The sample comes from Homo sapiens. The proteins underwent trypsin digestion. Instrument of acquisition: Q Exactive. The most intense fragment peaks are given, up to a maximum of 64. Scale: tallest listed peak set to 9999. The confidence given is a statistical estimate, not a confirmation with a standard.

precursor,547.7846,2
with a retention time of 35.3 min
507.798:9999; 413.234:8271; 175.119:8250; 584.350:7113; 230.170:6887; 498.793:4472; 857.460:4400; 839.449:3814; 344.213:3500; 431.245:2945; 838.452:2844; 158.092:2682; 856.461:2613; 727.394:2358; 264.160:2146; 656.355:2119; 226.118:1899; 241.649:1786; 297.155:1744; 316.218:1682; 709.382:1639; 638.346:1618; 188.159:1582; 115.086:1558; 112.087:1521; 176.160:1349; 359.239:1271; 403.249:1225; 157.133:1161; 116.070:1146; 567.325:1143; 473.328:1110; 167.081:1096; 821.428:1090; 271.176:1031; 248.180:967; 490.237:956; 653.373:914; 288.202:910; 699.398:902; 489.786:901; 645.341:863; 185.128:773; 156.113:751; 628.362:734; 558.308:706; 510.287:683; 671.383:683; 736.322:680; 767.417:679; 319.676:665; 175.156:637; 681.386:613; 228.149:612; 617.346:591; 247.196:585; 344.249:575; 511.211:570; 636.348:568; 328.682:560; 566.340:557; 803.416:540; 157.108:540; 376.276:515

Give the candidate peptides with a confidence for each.
[TMT6plex]-NS[Phospho]PQALR (very likely, 90%)

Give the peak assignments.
[(112.087, "immonium R-17"), (157.108, "y1-18"), (158.092, "y1-17"), (175.119, "y1"), (230.170, "intact tag"), (271.176, "y2-17"), (288.202, "y2"), (297.155, "internal PQA"), (316.218, "a1"), (344.213, "b1"), (359.239, "y3"), (413.234, "b2-98"), (498.793, "precursor-98^2"), (510.287, "b3-98"), (511.211, "b2"), (567.325, "y5-17"), (584.350, "y5"), (638.346, "b4-98"), (653.373, "y6-98"), (709.382, "b5-98"), (736.322, "b4")]

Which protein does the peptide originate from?
Serine/threonine-protein kinase TAO1 (TAOK1, Q7L7X3), residues 964 to 970.

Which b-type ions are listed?
b1, b2 and b4.